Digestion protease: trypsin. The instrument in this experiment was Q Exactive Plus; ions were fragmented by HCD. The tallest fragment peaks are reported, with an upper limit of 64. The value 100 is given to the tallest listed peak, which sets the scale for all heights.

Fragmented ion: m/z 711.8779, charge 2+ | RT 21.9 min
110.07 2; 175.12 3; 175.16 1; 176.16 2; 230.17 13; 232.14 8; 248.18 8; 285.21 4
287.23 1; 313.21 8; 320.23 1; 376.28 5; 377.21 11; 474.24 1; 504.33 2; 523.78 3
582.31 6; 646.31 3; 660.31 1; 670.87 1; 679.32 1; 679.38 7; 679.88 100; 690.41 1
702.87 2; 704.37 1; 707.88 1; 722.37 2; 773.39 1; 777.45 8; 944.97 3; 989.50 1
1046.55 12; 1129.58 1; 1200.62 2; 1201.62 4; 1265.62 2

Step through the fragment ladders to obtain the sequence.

For the precursor at m/z 711.8779 in charge state 2+, the neutral mass is 1421.741 Da.

y series, C-terminal residue first, counted from water plus a proton (19.018):
y1 376.28: +357.26 = K(+229.16)
y2 504.33: +128.05 = Q
y3 690.41: +186.08 = W
y4 777.45: +87.04 = S
y 1046.55: +269.10 = an open gap
How far from the last y ion to MH+? 376.20 = M(+15.99) with the terminal +229.16

Series: b; read from: N-terminus; start: a proton (1.007):
b1 377.21: +376.20 = M(+15.99) with the terminal +229.16
b 646.31: +269.10 = an open gap

Partial sequence: [TMT6plex]-M[Oxidation]{269.10}SWQK[TMT6plex].

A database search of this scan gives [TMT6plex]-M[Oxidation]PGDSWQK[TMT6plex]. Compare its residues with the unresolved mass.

269.10: PGD, 269.101 by calculation
Calculated mass 1421.738 Da; observed 1421.741 Da.

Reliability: 99%
Labelled peaks: 230.17 [cleaved tag] | 376.28 [y1] | 377.21 [b1] | 504.33 [y2] | 523.78 [y7 2+] | 582.31 [b4-CH4SO] | 646.31 [b4] | 679.88 [prec-CH4SO 2+] | 690.41 [y3] | 702.87 [prec-H2O 2+] | 777.45 [y4] | 1046.55 [y7]